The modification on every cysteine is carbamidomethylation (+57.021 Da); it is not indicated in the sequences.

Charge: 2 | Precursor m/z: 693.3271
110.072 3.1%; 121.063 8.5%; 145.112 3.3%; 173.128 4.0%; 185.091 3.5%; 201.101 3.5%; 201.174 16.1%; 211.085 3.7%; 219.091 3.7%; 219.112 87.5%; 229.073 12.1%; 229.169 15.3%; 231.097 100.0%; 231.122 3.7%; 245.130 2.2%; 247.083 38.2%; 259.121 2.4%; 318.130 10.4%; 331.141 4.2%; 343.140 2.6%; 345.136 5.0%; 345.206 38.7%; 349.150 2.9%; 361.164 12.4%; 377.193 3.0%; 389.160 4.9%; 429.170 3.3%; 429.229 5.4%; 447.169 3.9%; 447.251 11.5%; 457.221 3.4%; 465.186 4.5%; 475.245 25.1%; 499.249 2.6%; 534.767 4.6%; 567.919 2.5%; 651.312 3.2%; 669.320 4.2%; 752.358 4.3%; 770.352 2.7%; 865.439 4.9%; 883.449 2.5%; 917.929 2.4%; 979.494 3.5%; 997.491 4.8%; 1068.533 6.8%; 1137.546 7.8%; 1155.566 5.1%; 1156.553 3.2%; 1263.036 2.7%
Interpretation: TVTHTETLNASPD (prob. 75%)
Observed mass: 1384.640 Da
Peak annotations: 231.10 = y2, 318.13 = y3, 389.16 = y4, 669.32 = b6, 883.45 = b8, 997.49 = b9, 499.25 = b9^2, 1068.53 = b10, 534.77 = b10^2, 1155.57 = b11, 651.31 = b6-H2O, 752.36 = b7-H2O, 865.44 = b8-H2O, 979.49 = b9-H2O, 1137.55 = b11-H2O, 173.13 = a2, 110.07 = Imm-H

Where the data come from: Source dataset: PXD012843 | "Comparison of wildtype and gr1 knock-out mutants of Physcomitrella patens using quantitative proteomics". In terms of species, the sample is from Physcomitrium patens. Conditions of this sample: material: protonema; treatment: low light; mixed genotypes: wild type background (plastid roGFP2 sensor line) and gr1 knockout. Proteins were digested with trypsin. Peptides were fragmented with HCD and the spectra were recorded on Q Exactive.